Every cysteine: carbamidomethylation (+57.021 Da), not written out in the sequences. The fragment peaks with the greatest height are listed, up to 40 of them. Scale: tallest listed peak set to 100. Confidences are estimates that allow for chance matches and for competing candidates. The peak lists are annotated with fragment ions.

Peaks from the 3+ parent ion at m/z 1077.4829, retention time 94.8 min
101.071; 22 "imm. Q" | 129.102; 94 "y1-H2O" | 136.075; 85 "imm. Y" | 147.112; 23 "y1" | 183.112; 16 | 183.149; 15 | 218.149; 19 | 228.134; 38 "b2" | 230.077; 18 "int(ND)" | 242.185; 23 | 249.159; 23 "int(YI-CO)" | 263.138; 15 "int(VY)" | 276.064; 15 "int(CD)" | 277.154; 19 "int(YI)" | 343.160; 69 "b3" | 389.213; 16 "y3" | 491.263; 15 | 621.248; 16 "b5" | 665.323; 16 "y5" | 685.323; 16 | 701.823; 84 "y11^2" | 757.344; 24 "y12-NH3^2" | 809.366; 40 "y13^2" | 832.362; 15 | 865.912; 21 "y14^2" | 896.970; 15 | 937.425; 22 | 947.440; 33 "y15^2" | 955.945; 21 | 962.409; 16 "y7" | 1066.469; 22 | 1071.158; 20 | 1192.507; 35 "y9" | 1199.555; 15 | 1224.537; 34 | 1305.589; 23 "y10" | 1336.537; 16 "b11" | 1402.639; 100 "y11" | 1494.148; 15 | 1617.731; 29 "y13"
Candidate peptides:
* INDYDNQCDVVYISQPITECHFENQK selected as M+1	fairly high, 90%
PTMs: only the fixed ones | Formula: C138H205N37O49S2 | Calculated mass: 3228.4128 Da | Share of listed intensity explained: 76% | Bonds covered: 13 of 25 | Precursor neutral mass: 3229.427 Da (M+1 peak)

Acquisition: The sample analysed here came from Homo sapiens. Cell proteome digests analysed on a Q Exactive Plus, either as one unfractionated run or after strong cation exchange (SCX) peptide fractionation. Recorded for this sample: method: strong cation exchange fractionation; extract: strong cation exchange peptide fraction; fraction: SCX fraction 4. Precursors were fragmented using HCD.